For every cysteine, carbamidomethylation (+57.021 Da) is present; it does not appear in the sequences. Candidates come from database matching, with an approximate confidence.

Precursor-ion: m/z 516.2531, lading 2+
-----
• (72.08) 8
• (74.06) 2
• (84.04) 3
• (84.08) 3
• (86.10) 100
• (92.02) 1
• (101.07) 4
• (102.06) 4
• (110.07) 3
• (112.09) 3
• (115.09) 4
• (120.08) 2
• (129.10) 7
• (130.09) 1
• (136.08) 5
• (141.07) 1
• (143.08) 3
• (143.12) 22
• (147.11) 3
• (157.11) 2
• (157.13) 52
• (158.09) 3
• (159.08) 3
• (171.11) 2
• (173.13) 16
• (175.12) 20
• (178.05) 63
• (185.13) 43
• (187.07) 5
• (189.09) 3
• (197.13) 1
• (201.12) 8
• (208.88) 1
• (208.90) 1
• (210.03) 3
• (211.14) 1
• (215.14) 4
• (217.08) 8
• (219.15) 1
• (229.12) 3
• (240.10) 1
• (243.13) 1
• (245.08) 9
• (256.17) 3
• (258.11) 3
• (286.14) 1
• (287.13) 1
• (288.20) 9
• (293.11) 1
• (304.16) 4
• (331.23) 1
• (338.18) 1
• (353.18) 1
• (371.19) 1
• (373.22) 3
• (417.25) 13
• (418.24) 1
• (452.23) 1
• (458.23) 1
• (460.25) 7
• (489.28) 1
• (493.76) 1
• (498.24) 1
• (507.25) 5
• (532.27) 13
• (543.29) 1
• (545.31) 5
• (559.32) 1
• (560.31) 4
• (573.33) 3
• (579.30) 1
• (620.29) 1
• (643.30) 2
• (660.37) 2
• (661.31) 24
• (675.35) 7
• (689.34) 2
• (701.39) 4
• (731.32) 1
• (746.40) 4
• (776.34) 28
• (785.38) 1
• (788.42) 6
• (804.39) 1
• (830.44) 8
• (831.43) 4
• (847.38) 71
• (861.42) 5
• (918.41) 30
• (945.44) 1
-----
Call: LAADEDIER
P(correct): 99%
Modifications: none; Formula: C42H70N12O18; Calculated monoisotopic mass: 1030.4931 Da; Mass error: -1.4 ppm; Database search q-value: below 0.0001; Protein match: Glutamyl-tRNA synthetase (gltX, A0A9R0NXX6); Location: 98-106; Organism: Amycolatopsis mediterranei; Neutral mass: 1030.492 Da
Interpreted peaks:
  84.04 imm E-H2O
  86.10 imm L/I
  102.06 imm E
  112.09 imm R-NH3
  115.09 internal-AA-CO
  143.08 internal-AA
  157.13 a2
  158.09 y1-NH3
  159.08 internal-AD-CO
  175.12 y1
  185.13 b2
  187.07 internal-AD
  201.12 internal-DI-CO
  215.14 internal-IE-CO
  217.08 internal-DE-CO
  229.12 internal-DI
  243.13 internal-IE
  245.08 internal-DE
  256.17 b3
  258.11 internal-AAD
  287.13 y2-NH3
  304.16 y2
  353.18 b4-H2O
  371.19 b4
  417.25 y3
  532.27 y4
  643.30 y5-H2O
  661.31 y5
  776.34 y6
  847.38 y7
  918.41 y8

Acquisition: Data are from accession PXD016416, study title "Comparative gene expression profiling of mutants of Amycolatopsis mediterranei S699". This one is from Amycolatopsis mediterranei S699. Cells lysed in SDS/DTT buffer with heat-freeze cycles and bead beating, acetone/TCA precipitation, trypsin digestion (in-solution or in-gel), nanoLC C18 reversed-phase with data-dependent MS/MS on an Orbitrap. Conditions of this sample: material: cells. Proteins were subjected to digestion with trypsin. Recorded on Q Exactive.